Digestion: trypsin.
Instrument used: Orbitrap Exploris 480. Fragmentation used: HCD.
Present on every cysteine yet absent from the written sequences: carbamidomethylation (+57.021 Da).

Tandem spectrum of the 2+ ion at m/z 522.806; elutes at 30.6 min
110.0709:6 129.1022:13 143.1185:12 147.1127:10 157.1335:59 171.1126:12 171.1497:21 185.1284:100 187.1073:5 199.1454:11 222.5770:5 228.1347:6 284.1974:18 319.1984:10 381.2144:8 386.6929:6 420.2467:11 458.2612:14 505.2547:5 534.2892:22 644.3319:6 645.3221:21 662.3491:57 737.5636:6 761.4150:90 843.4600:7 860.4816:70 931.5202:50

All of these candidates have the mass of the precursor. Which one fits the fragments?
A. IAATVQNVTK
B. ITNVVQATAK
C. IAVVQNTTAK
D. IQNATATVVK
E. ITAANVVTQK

Choice C, IAVVQNTTAK. Matched ions (b and y): 4 for A, 3 for B, 11 for C, 2 for D and 2 for E.

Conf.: 99%
Assignments: 185.1284: b2, 761.4150: y7, 860.4816: y8, 157.1335: a2, 662.3491: y6, 931.5202: y9, 534.2892: y5, 645.3221: y6-17, 171.1497: internal VV-28, 284.1974: b3, 129.1022: y1-18, 171.1126: internal AV, 143.1185: internal AV-28, 199.1454: internal VV, 420.2467: y4, 319.1984: y3, 147.1127: y1, 381.2144: y7^2, 843.4600: y8-17, 644.3319: y6-18, 228.1347: internal VQ